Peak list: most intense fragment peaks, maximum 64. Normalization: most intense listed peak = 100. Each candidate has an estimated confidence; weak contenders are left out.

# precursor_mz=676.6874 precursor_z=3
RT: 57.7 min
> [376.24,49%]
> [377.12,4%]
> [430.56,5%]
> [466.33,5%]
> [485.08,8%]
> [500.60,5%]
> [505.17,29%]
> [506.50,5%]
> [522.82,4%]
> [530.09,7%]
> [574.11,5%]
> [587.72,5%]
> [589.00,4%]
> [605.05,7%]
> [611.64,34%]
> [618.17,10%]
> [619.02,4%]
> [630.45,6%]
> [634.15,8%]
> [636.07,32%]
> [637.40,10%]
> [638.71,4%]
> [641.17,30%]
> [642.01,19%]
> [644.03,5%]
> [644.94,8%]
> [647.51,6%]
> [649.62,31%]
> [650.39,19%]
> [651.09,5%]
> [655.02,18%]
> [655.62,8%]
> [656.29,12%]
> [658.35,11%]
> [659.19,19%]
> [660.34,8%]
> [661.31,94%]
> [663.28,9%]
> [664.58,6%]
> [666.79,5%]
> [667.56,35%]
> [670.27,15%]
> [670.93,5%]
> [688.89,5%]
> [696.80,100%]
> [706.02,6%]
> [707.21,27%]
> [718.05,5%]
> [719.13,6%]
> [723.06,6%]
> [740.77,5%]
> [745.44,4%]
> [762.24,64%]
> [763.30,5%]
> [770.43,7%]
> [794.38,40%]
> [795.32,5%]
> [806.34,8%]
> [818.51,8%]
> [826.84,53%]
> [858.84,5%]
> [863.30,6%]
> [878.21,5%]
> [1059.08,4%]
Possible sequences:
1) (tmt)-GTDASQAAQYVAMEK(tmt) | confident, 99%
Theoretical neutral mass: 2027.0399 Da
Precursor error: +0.2 ppm
Matched intensity: 52%
Bond coverage: 6 of 14
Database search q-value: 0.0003
Observed mass: 2027.040 Da
Order not shown by the fragments: G1-A4, S5-Y10
Ion assignments: 376.24 y1; 377.12 y1 M+1; 485.08 b3-H2O or y6++; 505.17 y2; 574.11 b4; 611.64 b10++; 618.17 y3-H2O; 619.02 y3-H2O M+1; 636.07 y3; 661.31 b5 or b11++; 696.80 b12++; 707.21 y4; 762.24 b13++; 806.34 y5; 826.84 b14++

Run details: Biological source: Mus musculus. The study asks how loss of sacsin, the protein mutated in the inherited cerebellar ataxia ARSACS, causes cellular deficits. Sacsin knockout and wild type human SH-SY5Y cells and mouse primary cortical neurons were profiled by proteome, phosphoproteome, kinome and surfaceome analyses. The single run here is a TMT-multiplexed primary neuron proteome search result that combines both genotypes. Peptides were produced with trypsin as the protease. Ions fragmented via CID. MS2 resolution: low (0.5 m/z tolerance).